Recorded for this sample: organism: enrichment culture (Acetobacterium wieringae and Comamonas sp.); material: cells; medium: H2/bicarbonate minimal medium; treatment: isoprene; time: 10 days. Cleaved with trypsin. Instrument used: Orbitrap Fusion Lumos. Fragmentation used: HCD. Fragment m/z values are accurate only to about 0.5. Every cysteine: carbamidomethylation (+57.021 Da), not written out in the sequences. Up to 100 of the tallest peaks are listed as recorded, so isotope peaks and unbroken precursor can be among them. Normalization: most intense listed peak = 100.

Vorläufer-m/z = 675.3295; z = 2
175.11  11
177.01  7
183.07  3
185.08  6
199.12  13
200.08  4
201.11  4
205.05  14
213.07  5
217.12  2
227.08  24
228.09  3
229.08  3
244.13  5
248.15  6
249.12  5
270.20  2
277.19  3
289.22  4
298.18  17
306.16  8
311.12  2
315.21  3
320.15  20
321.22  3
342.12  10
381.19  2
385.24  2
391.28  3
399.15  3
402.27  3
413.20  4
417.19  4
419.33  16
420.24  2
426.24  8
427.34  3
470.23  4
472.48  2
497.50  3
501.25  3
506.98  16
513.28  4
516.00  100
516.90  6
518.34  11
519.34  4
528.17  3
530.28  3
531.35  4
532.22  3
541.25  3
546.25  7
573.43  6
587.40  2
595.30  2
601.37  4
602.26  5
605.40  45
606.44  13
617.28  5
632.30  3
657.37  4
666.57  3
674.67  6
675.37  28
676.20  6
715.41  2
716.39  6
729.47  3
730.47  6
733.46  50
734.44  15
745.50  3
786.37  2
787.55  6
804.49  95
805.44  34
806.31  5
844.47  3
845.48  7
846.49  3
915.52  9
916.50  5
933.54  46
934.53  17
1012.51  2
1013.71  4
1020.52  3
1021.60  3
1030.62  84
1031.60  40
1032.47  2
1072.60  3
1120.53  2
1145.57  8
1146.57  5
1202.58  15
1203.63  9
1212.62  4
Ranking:
  FGDPEAQSVLMR, probability 99%
Molecular formula: C58H92N16O19S
Share of listed intensity explained: 70%
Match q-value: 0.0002
Precursor neutral mass: 1348.644 Da
Order not fixed by the main ion series: none
Identified fragments: y1 at 175.11; b2 at 205.05; y2-17 at 289.22; y2 at 306.16; b3 at 320.15; b4-18 at 399.15; y3-17 at 402.27; b4 at 417.19; y3 at 419.33; y3 13C at 420.24; y9-18^2 at 506.98; y9^2 at 516.00; y4 at 518.34; y4 13C at 519.34; b5-18 at 528.17; b5 at 546.25; y5-18 at 587.40; y5 at 605.40; y5 13C at 606.44; b6 at 617.28; y6-18 at 715.41; y6-17 at 716.39; y6 at 733.46; y6 13C at 734.44; b7 at 745.50; y7 at 804.49; y7 13C at 805.44; y8-18 at 915.52; y8 at 933.54; y8 13C at 934.53; y9 at 1030.62; y9 13C at 1031.60; y10 at 1145.57; y10 13C at 1146.57; y11 at 1202.58; y11 13C at 1203.63